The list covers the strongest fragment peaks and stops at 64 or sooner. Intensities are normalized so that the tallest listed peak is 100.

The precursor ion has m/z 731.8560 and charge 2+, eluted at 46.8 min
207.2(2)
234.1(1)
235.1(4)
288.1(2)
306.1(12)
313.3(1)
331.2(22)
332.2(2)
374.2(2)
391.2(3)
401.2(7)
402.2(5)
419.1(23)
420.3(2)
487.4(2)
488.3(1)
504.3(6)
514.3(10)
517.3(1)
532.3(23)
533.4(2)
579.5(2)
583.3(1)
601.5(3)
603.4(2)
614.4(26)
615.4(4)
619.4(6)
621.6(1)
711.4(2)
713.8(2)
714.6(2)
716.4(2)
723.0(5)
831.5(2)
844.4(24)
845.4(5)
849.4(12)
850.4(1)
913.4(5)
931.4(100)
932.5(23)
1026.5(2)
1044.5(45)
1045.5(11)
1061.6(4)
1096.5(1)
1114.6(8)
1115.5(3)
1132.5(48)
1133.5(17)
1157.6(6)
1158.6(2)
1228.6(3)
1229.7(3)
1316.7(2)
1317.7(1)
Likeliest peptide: SFALISDDPDAPSK (prob. 0.99)
Modifications: none; Formula: C64H99N15O24; Precursor error: -0.9 ppm; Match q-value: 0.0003; Neutral mass: 1461.697 Da; Order not shown by the fragments: S1-F2, P9-D10, S13-K14
Fragment annotation:
207.2(2) <a2>
234.1(1) <y2>
235.1(4) <b2>
288.1(2) <b3-H2O>
306.1(12) <b3>
313.3(1) <unknown>
331.2(22) <y3>
332.2(2) <unknown>
374.2(2) <unknown>
391.2(3) <a4>
401.2(7) <b4-H2O>
402.2(5) <unknown>
419.1(23) <b4>
420.3(2) <b4+i>
487.4(2) <unknown>
488.3(1) <unknown>
504.3(6) <a5>
514.3(10) <b5-H2O>
517.3(1) <unknown>
532.3(23) <b5>
533.4(2) <b5+i>
579.5(2) <unknown>
583.3(1) <unknown>
601.5(3) <b6-H2O>
603.4(2) <unknown>
614.4(26) <y6>
615.4(4) <y6+i>
619.4(6) <b6>
621.6(1) <unknown>
711.4(2) <y7-H2O>
713.8(2) <unknown>
714.6(2) <unknown>
716.4(2) <b7-H2O>
723.0(5) <precursor-H2O^2>
831.5(2) <b8-H2O>
844.4(24) <y8>
845.4(5) <y8+i>
849.4(12) <b8>
850.4(1) <b8+i>
913.4(5) <y9-H2O>
931.4(100) <y9>
932.5(23) <y9+i>
1026.5(2) <y10-H2O>
1044.5(45) <y10>
1045.5(11) <y10+i>
1061.6(4) <b10>
1096.5(1) <unknown>
1114.6(8) <b11-H2O>
1115.5(3) <unknown>
1132.5(48) <b11>
1133.5(17) <b11+i>
1157.6(6) <y11>
1158.6(2) <y11+i>
1228.6(3) <y12>
1229.7(3) <b12>
1316.7(2) <unknown>
1317.7(1) <unknown>

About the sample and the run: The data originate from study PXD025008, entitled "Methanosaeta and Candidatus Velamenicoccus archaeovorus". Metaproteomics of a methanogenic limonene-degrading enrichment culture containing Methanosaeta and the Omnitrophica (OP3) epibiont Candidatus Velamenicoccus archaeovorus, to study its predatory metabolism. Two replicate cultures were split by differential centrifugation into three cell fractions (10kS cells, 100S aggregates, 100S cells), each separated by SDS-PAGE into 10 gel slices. Recorded for this sample: run type: fraction series; organism: Methanosaeta and Candidatus Velamenicoccus archaeovorus (enrichment culture); material: cells; medium: methanogenic medium with limonene as carbon source; fraction: gel slice 10. Proteins were digested with trypsin. Fragment spectra were generated by CID and measured on LTQ Orbitrap Velos. Fragment masses are of low resolution, good to about 0.5 m/z.